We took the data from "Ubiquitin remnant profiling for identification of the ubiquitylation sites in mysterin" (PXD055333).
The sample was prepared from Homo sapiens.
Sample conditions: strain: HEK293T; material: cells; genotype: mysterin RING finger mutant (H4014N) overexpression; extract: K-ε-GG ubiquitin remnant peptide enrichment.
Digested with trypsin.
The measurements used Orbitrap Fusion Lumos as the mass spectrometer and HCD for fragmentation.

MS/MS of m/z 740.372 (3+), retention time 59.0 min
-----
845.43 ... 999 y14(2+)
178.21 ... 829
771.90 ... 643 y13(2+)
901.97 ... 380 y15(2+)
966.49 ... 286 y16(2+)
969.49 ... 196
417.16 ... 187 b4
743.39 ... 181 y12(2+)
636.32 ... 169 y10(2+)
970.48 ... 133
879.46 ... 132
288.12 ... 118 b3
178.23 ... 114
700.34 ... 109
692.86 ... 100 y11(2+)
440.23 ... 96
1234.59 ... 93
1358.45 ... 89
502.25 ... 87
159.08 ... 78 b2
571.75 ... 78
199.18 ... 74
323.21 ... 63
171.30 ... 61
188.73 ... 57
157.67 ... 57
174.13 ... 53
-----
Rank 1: TGEEIFGTIGMRPNAK[+114.0429]NNR (confidence 0.90)
Mods: a diglycine remnant of ubiquitin on K16
Chemical formula: C92H151N31O31S
Monoisotopic mass: 2218.0913 Da
Bond coverage: 8 of 18
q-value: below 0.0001
Protein: Protein arginine N-methyltransferase 1 (PRMT1, Q99873)
Organism: Homo sapiens
Neutral mass: 2218.094 Da
Residues whose order the peaks leave open: T1-G2, G10-R19